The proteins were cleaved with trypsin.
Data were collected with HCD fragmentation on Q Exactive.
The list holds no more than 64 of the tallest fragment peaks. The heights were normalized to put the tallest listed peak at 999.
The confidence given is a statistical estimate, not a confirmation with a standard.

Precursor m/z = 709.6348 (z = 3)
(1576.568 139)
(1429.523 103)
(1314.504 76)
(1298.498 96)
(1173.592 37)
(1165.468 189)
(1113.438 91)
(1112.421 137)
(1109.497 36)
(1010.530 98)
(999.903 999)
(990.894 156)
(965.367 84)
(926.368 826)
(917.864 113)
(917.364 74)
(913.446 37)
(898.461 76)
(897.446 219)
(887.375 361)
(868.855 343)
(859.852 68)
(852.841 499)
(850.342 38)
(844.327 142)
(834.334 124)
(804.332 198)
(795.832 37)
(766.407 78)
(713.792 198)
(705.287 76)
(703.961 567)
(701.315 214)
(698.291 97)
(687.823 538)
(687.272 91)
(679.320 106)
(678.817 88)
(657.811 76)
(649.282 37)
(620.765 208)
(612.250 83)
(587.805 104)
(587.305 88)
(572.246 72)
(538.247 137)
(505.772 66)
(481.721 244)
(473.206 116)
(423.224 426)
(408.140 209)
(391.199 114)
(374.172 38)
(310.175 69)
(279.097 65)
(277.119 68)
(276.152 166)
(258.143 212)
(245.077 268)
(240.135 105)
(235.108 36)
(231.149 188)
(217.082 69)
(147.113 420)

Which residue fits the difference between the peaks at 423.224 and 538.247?
The distance between the peaks is 115.023, which fits the residue mass of aspartate (D), 115.027.

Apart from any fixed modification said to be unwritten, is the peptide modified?
None to report.

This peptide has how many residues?
17 residues in total.

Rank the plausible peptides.
1) KFDEGRNDYDGEYDFEK - 99%

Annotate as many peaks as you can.
999.903 [y16++]; 926.368 [b15++]; 703.961 [precursor-NH3+++]; 852.841 [b14++]; 423.224 [y3]; 147.113 [y1]; 887.375 [y7]; 868.855 [y14++]; 245.077 [internal-DE]; 481.721 [b8++]; 701.315 [y5]; 258.143 [y2-H2O]; 408.140 [internal-EYD]; 620.765 [b10++]; 713.792 [b12++]; 804.332 [y13++]; 1165.468 [y9]; 276.152 [y2]; 990.894 [b16++]; 844.327 [b14-NH3++]; 538.247 [y4]; 473.206 [b8-NH3++]; 391.199 [b3]; 917.864 [b15-NH3++]; 612.250 [b10-NH3++]; 705.287 [b12-NH3++]; 917.364 [b15-H2O++]; 217.082 [internal-DE-CO]; 277.119 [internal-FE]; 859.852 [y14-H2O++]; 279.097 [internal-DY]; 374.172 [b3-NH3]; 795.832 [y13-NH3++]; 649.282 [b11++]